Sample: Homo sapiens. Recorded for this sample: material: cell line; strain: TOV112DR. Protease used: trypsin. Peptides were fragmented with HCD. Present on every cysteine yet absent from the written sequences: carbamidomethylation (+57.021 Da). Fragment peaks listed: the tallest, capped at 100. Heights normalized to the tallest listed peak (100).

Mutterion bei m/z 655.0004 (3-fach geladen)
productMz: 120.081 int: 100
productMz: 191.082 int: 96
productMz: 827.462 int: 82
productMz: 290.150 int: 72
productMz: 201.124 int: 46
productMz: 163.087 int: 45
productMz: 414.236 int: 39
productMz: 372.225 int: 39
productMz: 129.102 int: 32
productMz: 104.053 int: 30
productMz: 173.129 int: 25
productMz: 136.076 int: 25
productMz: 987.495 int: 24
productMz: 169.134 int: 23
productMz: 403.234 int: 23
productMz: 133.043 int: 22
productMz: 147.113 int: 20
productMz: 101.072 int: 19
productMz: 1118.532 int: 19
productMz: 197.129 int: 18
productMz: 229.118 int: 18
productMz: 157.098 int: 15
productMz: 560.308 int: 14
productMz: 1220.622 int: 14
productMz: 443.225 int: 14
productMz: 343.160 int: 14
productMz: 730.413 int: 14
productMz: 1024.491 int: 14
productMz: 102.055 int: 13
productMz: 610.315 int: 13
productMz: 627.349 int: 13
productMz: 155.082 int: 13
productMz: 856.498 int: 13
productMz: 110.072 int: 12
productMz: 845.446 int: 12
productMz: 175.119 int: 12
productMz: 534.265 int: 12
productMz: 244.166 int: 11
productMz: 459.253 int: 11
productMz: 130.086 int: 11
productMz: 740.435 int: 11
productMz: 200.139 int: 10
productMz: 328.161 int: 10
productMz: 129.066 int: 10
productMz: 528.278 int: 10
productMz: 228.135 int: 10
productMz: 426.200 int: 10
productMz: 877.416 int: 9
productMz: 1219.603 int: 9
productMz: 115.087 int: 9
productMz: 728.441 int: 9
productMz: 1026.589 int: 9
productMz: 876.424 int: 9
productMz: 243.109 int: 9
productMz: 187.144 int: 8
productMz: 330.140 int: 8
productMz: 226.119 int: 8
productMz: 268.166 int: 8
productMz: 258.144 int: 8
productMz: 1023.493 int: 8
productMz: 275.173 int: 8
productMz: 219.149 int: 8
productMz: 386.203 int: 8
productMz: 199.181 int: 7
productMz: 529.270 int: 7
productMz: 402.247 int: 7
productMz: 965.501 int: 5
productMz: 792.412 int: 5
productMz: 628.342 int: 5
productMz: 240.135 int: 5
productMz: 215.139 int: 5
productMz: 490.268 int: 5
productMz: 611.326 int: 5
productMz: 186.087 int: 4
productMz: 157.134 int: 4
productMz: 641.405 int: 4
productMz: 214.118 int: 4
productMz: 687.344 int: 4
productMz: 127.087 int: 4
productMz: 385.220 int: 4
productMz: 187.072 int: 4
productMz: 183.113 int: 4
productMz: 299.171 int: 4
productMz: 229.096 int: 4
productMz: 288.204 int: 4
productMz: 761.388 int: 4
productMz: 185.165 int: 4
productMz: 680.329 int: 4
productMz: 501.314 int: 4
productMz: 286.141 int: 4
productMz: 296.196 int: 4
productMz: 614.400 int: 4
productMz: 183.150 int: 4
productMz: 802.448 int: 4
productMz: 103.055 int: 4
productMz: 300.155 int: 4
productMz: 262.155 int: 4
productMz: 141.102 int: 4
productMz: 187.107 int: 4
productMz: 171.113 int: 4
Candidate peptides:
1) (+43.01)-FVLSGANIMCPGLTSPGAK (99%)
Modifications: carbamylation on the N-terminus | Elemental formula: C85H139N23O26S2 | Monoisotopic mass: 1961.9703 Da | Order not shown by the fragments: G5-I8, G12-L13, G17-A18
Fragment assignments: y1 +K (147.11), y3 +GA (275.17), y4 +P (372.23), y5 +S (459.25), y6 +T (560.31), y8 +GL (730.41), y9 +P (827.46), y9^2 (414.24), y10 +C (987.50), y11 +M (1118.53), b1 +(+43.01)-F (191.08), b2 +V (290.15), b3 +L (403.23), b4 +S (490.27), b8 (845.45), y1-18 (129.10), y1-17 (130.09), y2-18 (200.14), y2-17 (201.12), y3-17 (258.14), b3-18 (385.22), b5-18 (529.27), a1 (163.09), a2 (262.16), internal GA-28 (101.07), internal PG-28 (127.09), internal GA (129.07), internal PG (155.08), internal GL (171.11), internal AN (186.09), internal LT-28 (187.14), internal LT-18 (197.13), internal LT (215.14), internal PGA (226.12), internal NI (228.14), internal GAN (243.11), internal PGL (268.17), internal TSP (286.14), internal ANI (299.17), internal SGAN (330.14), internal TSPG (343.16), M immonium (104.05), F immonium (120.08), C(cam) immonium (133.04)